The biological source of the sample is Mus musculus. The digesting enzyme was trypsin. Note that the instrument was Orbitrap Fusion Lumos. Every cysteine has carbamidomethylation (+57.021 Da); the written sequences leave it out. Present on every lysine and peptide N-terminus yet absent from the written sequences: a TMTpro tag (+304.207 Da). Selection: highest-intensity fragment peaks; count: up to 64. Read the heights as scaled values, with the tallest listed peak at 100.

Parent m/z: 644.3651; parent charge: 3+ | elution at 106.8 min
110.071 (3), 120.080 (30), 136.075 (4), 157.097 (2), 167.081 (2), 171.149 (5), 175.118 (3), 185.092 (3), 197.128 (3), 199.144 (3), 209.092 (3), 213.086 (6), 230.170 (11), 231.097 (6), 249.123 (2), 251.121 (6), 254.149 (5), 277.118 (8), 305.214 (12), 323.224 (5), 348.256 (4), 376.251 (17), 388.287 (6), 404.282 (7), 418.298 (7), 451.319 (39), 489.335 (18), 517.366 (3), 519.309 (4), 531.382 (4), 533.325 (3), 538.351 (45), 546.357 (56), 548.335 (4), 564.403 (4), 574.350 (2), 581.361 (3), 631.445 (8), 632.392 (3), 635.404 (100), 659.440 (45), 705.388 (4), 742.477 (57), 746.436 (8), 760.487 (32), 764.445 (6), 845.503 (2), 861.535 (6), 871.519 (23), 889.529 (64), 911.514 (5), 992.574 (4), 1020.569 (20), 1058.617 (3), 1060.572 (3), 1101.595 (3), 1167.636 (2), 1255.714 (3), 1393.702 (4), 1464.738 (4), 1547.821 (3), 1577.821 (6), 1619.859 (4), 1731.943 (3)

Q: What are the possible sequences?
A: {"ALGITEMFEPSK": "secure, 99%"}

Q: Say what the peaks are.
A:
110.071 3 ?
120.080 30 imm. F
136.075 4 ?
157.097 2 internal PS-CO
167.081 2 internal PS-H2O
171.149 5 ?
175.118 3 ?
185.092 3 internal PS
197.128 3 ?
199.144 3 ?
209.092 3 ?
213.086 6 internal TE-H2O
230.170 11 ?
231.097 6 internal TE
249.123 2 internal FE-CO
251.121 6 ?
254.149 5 ?
277.118 8 internal FE
305.214 12 tag ion
323.224 5 ?
348.256 4 a1
376.251 17 b1
388.287 6 ?
404.282 7 ?
418.298 7 ?
451.319 39 y1
489.335 18 b2
517.366 3 ?
519.309 4 ?
531.382 4 ?
533.325 3 ?
538.351 45 y2
546.357 56 b3
548.335 4 ?
564.403 4 ?
574.350 2 ?
581.361 3 ?
631.445 8 a4
632.392 3 ?
635.404 100 y3
659.440 45 b4
705.388 4 ?
742.477 57 b5-H2O
746.436 8 y4-H2O
760.487 32 b5
764.445 6 y4
845.503 2 ?
861.535 6 a6
871.519 23 b6-H2O
889.529 64 b6
911.514 5 y5
992.574 4 a7
1020.569 20 b7
1058.617 3 ?
1060.572 3 ?
1101.595 3 ?
1167.636 2 b8
1255.714 3 ?
1393.702 4 ?
1464.738 4 ?
1547.821 3 ?
1577.821 6 ?
1619.859 4 ?
1731.943 3 ?

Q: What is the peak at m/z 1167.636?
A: The peak at m/z 1167.636 comes from b8, that is, the first 8 residues (ALGITEMF), charge 1+.

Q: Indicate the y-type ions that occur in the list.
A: y1, y2, y3, y4 and y5.

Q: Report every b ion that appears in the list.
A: b1, b2, b3, b4, b5, b6, b7 and b8.